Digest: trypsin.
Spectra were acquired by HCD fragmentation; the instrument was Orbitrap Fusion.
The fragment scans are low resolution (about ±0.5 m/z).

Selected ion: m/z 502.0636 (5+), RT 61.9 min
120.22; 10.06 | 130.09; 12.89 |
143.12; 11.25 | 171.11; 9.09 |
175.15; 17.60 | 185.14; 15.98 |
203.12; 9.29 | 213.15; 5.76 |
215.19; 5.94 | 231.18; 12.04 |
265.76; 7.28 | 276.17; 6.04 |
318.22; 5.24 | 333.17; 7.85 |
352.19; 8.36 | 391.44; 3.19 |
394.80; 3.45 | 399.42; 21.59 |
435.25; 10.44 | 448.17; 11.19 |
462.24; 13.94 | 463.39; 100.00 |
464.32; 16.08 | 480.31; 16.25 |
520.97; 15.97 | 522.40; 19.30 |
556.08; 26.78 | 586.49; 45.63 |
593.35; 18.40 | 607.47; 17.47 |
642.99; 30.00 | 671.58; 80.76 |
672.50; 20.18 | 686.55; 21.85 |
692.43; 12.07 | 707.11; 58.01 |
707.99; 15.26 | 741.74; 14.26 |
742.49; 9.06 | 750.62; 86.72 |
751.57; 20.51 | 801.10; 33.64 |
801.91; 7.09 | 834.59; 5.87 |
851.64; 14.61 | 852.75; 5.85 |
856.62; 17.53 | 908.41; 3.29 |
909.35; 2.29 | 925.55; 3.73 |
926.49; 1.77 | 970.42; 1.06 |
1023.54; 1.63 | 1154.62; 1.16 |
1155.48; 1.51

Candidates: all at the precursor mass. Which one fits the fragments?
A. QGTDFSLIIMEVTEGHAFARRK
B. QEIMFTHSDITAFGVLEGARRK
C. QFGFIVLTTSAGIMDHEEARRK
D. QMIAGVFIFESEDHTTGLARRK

Candidate C: QFGFIVLTTSAGIMDHEEARRK.

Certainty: high
What each peak is: 120.22 immonium F, 130.09 y1-NH3, 265.76 y4++, 276.17 b2, 333.17 b3, 394.80 y6++, 448.17 y11+++, 462.24 b4-H2O, 463.39 y7++, 480.31 b4, 520.97 y8++, 586.49 y9++, 593.35 b5, 642.99 y10++, 671.58 y11++, 692.43 b6, 707.11 y12++, 750.62 y13++, 801.10 y14++, 851.64 y15++, 925.55 y7, 926.49 y7 isotope